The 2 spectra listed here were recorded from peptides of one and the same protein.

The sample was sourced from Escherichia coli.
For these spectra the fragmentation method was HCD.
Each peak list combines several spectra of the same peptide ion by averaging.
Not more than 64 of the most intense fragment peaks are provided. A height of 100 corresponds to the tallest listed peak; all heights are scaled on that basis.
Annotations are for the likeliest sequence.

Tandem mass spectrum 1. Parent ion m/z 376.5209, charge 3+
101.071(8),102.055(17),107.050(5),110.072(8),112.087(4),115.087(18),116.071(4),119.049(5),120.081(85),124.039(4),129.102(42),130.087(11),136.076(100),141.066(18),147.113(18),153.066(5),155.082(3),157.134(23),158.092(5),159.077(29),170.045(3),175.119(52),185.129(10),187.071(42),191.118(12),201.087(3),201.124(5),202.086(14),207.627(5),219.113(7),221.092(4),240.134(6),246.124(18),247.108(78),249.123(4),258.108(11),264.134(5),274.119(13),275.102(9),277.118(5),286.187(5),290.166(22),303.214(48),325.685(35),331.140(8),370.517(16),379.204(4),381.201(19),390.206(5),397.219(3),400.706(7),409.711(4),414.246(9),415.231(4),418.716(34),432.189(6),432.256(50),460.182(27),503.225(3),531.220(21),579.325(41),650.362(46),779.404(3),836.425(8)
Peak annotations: {"y1": 175.12, "y2": 303.21, "y3": 432.26, "y4": 579.33, "y4^2": 290.17, "y5": 650.36, "y5^2": 325.69, "y6": 779.40, "y6^2": 390.21, "y7": 836.43, "y7^2": 418.72, "y1-NH3": 158.09, "y2-NH3": 286.19, "y3-H2O": 414.25, "y3-NH3": 415.23, "y3-H2O^2": 207.63, "y6-H2O^2": 381.20, "y7-H2O^2": 409.71, "b2-H2O": 274.12, "b2-NH3": 275.10, "b3-H2O": 331.14, "b4-H2O": 460.18, "b5-H2O": 531.22, "a1": 101.07, "a2": 264.13, "precursor-H2O^3": 370.52, "int. GE-CO": 159.08, "int. GE": 187.07, "int. AF-CO": 191.12, "int. EA": 201.09, "int. AF": 219.11, "int. YG": 221.09, "int. FE-CO": 249.12, "int. GEA": 258.11, "int. FE": 277.12, "imm(E)": 102.06, "imm(R-NH3)": 112.09, "imm(F)": 120.08, "imm(Y)": 136.08}
Assignment: QYGEAFEKR (near certain)

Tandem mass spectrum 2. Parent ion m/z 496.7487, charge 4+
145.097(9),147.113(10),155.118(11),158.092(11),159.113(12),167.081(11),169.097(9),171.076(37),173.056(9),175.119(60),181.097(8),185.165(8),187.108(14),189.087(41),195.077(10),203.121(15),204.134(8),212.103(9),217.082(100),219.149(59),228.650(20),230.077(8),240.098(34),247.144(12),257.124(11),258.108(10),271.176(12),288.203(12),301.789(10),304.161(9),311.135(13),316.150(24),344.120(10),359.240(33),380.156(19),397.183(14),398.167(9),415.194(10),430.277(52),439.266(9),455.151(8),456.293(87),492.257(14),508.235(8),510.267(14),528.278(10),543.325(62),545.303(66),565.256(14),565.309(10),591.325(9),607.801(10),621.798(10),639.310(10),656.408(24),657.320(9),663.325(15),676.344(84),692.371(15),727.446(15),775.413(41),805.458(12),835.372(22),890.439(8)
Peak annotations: {"y1": 175.12, "y2": 288.20, "y3": 359.24, "y4": 456.29, "y4^2": 228.65, "y5": 543.33, "y6": 656.41, "y7": 727.45, "b2": 257.12, "b4": 415.19, "b5": 528.28, "b6": 657.32, "y1-NH3": 158.09, "y2-NH3": 271.18, "y4-NH3": 439.27, "b2-NH3": 240.10, "b3-NH3": 311.14, "b4-H2O": 397.18, "b4-NH3": 398.17, "b5-H2O": 510.27, "b6-H2O": 639.31, "int. NND": 344.12}
Assignment: QQASLEEQNNDALSPAIR (near certain)

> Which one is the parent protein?
Dihydrolipoyllysine-residue succinyltransferase component of 2-oxoglutarate dehydrogenase complex (sucB, P0AFG6).

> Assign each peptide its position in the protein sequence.
QQASLEEQNNDALSPAIR (102-119), QYGEAFEKR (219-227).

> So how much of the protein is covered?
Out of 405 residues, 27; that is 7%.